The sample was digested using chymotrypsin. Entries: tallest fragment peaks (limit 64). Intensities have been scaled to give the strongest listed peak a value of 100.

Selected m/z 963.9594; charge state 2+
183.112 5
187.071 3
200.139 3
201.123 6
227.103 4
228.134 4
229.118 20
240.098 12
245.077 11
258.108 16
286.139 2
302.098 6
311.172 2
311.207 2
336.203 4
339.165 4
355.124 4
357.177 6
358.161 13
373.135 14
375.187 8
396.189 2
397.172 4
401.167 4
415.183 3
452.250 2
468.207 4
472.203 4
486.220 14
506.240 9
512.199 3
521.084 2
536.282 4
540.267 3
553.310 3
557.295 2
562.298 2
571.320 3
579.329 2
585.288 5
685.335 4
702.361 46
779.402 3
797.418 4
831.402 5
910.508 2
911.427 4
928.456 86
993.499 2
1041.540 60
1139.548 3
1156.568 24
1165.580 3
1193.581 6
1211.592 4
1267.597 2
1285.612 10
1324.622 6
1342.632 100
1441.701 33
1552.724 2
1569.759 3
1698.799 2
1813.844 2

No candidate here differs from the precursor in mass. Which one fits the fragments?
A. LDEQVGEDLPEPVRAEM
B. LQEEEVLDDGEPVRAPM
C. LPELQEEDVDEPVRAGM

The answer is LDEQVGEDLPEPVRAEM, option A.

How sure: secure, 99%
Peak annotations: y12 at 1342.632, y8 at 928.456, y9 at 1041.540, y6 at 702.361, y13 at 1441.701, y10 at 1156.568, b2 at 229.118, internal EQ at 258.108, internal DEQ at 373.135, b4 at 486.220, b3 at 358.161, internal EQ-H2O at 240.098, internal DE at 245.077, y11 at 1285.612, y4 at 506.240, a2 at 201.123, internal GED at 302.098, y12-H2O at 1324.622, internal EQV at 357.177, b5 at 585.288, y7 at 831.402, internal DEQV at 472.203, internal PE at 227.103, internal EQV-H2O at 339.165, y6-NH3 at 685.335, internal DEQ-H2O at 355.124, internal VGED at 401.167, y8-NH3 at 911.427, internal QV at 228.134, b4-H2O at 468.207, internal GEDL at 415.183, internal GE at 187.071, internal PVRAE at 553.310, internal QV-CO at 200.139, y10-NH3 at 1139.548, y14 at 1569.759, y14-NH3 at 1552.724, a5 at 557.295, y11-H2O at 1267.597, internal VGE at 286.139, internal PEPVR at 579.329, y15 at 1698.799